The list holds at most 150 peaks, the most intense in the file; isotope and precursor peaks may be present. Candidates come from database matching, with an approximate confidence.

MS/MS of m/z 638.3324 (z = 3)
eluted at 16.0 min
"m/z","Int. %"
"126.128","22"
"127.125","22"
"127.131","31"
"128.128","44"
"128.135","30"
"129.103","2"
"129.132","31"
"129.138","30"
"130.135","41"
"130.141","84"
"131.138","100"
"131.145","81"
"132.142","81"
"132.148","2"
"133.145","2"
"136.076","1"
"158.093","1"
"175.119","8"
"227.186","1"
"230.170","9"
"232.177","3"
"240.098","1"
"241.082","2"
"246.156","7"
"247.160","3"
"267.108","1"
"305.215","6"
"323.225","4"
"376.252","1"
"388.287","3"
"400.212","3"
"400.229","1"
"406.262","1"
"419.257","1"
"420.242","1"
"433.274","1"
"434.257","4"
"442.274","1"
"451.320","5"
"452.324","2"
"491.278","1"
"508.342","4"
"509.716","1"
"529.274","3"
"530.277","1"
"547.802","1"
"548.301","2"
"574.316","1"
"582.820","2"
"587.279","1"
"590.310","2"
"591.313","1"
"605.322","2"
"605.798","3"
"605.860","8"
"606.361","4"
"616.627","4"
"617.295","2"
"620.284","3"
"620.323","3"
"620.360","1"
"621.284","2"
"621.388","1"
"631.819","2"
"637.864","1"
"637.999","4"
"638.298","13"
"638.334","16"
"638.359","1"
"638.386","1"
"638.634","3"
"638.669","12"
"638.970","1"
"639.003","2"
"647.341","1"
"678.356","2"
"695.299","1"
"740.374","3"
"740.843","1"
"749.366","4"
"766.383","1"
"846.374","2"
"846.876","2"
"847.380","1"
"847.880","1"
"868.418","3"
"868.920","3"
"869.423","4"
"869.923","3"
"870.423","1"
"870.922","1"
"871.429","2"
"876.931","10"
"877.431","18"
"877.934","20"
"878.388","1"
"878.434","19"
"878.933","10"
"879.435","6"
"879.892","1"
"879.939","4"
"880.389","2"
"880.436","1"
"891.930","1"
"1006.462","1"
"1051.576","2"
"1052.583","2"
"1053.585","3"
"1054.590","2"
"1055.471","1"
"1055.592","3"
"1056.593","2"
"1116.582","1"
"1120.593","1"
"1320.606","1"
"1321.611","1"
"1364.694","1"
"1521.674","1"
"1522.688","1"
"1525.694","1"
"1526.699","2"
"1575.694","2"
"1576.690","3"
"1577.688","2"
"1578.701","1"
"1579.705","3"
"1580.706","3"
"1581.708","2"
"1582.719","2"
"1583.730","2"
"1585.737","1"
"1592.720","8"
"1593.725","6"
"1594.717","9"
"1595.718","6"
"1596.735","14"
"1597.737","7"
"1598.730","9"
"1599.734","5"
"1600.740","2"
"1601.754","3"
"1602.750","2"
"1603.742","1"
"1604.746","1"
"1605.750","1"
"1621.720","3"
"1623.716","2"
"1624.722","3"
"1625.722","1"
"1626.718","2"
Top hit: (tmtpro)-EGEEQEENRGK(tmtpro) (prob. 99%)
PTMs: a TMTpro tag on the N-terminus and a TMTpro tag on K11
Elemental formula: C66[13C]14H131N19[15N]4O30
Calculated mass: 1911.9783 Da
Matched intensity: 68%
Bond coverage: 8 of 10
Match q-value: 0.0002
Precursor neutral mass: 1911.975 Da
Order not shown by the fragments: E7-R9
Ions assigned: 126.13 tag reporter | 127.13 tag reporter | 127.13 tag reporter | 128.13 tag reporter | 128.14 tag reporter | 129.13 tag reporter | 129.14 tag reporter | 130.14 tag reporter | 130.14 tag reporter | 131.14 tag reporter | 131.15 tag reporter | 132.14 tag reporter | 132.15 tag reporter | 133.15 tag reporter | 305.22 cleaved tag | 406.26 a1 | 434.26 b1 | 451.32 y1 | 452.32 y1 M+1 | 491.28 b2 | 508.34 y2 | 582.82 y7++ | 620.32 b3 | 638.33 precursor+++ | 647.34 y8++ | 740.37 y10++ | 749.37 b4 | 877.43 b5 | 878.43 b5 M+1 | 879.44 b5 M+2 | 1006.46 b6

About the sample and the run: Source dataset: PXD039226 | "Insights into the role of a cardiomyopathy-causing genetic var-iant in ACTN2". This one is from Mus musculus. Sample details: strain: C57BL/6J; material: embryonic heart ventricle; time: embryonic day 15.5; multiplexed genotypes: wild type and homozygous Actn2 p.Met228Thr (6 each). The sample was digested using trypsin. MS instrument: Q Exactive HF.